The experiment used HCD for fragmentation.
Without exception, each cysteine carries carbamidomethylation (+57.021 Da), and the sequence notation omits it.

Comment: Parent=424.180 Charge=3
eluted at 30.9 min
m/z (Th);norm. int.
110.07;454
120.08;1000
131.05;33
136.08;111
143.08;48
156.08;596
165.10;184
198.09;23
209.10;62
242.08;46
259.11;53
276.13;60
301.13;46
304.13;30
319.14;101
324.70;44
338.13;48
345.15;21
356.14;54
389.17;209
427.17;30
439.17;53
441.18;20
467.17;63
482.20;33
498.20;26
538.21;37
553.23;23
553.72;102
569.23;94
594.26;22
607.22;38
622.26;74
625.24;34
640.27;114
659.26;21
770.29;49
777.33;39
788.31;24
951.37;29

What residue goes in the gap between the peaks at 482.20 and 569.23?
The spacing comes out at 87.03. That corresponds to serine (S), residue mass 87.03.

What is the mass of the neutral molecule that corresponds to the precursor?
1269.518 Da, where the mass equals 3 times (m/z − 1.00728).

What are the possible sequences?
{"FQSMHASYYH": 0.99}

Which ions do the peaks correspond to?
156.08 -> y1, 319.14 -> y2, 482.20 -> y3, 569.23 -> y4, 640.27 -> y5, 777.33 -> y6, 389.17 -> y6++, 498.20 -> y8++, 276.13 -> b2, 301.13 -> y2-H2O, 622.26 -> y5-H2O, 553.23 -> y9-H2O++, 553.72 -> y9-NH3++, 259.11 -> b2-NH3, 345.15 -> b3-H2O, 209.10 -> internal HA, 338.13 -> internal SMH-H2O, 356.14 -> internal SMH, 427.17 -> internal SMHA, 110.07 -> imm(H), 120.08 -> imm(F), 136.08 -> imm(Y)

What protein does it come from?
Rab-like protein 2A (RABL2A, Q9UBK7), residues 83 to 92; number of other genes with the same peptide: 1.